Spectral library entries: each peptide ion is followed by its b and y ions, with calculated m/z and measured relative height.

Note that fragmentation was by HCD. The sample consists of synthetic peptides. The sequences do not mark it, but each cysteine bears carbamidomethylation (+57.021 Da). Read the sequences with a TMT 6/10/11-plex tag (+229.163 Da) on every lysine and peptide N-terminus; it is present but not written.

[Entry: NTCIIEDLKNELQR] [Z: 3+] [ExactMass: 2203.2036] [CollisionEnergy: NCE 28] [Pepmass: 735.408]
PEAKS
175.119 18 "y1";
416.262 9 "y3";
565.348 100 "y7(2+)";
622.862 18 "y8(2+)";
773.439 9 "b9(2+)";
894.982 18 "b11(2+)";
1015.553 9 "b13(2+)";
1075.529 18 "b7"

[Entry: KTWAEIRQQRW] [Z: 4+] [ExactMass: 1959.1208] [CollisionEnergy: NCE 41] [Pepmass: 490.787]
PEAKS
205.097 6 "y1";
294.218 13 "b1(2+)";
344.742 38 "b2(2+)";
361.198 11 "y2";
387.212 5 "y5(2+)";
437.781 70 "b3(2+)";
448.612 6 "b7(3+)";
473.300 66 "b4(2+)";
489.257 15 "y3";
491.298 18 "b8(3+)";
533.984 11 "b9(3+)";
537.821 100 "b5(2+)";
543.794 19 "y8(2+)";
587.428 8 "b1";
617.315 40 "y4";
636.833 9 "y9(2+)";
672.414 6 "b7(2+)";
688.476 4 "b2"

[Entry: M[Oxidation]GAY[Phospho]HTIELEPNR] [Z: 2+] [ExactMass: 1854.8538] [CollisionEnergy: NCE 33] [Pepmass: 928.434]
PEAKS
175.119 23 "y1";
377.206 23 "b1";
386.215 100 "y3";
434.227 4 "b2";
505.264 9 "b3";
515.257 17 "y4";
614.767 7 "b8(2+)";
628.341 33 "y5";
735.831 5 "b10(2+)";
740.335 6 "y12(2+)";
748.294 6 "b4";
757.384 24 "y6";
870.468 23 "y7";
885.353 5 "b5";
971.516 12 "y8";
1108.575 12 "y9";
1228.527 8 "b8";
1351.604 10 "y10";
1422.641 6 "y11";
1470.654 17 "b10";
1479.663 21 "y12"

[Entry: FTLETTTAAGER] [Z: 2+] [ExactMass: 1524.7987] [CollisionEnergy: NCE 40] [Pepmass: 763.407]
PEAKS
175.119 100 "y1";
304.162 6 "y2";
361.183 12 "y3";
377.239 67 "b1";
432.220 15 "y4";
478.286 51 "b2";
503.257 23 "y5";
575.291 1 "y11(2+)";
591.370 27 "b3";
604.305 10 "y6";
705.353 9 "y7";
720.413 41 "b4";
806.400 22 "y8";
821.461 14 "b5";
922.508 7 "b6";
935.443 11 "y9";
1023.556 5 "b7";
1048.527 10 "y10";
1094.593 3 "b8";
1149.575 15 "y11";
1165.630 2 "b9"